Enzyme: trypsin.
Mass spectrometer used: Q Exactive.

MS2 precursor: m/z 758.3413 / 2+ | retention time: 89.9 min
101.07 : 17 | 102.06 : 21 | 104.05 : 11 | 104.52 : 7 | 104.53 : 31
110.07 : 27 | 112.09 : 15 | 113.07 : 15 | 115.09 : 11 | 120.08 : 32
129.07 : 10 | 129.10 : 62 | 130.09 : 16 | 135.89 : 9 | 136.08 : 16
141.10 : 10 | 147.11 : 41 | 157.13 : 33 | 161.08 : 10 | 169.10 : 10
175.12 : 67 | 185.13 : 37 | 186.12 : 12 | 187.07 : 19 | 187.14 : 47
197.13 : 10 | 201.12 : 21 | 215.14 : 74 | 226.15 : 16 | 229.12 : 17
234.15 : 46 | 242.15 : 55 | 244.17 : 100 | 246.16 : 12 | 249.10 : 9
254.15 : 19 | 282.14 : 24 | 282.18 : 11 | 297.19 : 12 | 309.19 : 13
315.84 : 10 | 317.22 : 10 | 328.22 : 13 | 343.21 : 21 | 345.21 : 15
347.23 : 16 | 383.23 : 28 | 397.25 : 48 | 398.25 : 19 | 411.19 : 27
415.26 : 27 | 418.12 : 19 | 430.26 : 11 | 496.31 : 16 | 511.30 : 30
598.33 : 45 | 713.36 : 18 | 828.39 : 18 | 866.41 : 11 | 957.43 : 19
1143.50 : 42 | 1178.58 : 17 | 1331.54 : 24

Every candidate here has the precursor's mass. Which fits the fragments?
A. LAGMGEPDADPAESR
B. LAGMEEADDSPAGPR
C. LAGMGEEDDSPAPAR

Best fit: C

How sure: firm
Annotated peaks: y1 = 175.12; b3 = 242.15; y6 = 598.33; y11 = 1143.50; b2 = 185.13; a2 = 157.13; y5 = 511.30; y13 = 1331.54; imm(E) = 102.06; y3 = 343.21; y9 = 957.43; y7 = 713.36; y8 = 828.39; imm(R-NH3) = 112.09; y2 = 246.16; imm(M) = 104.05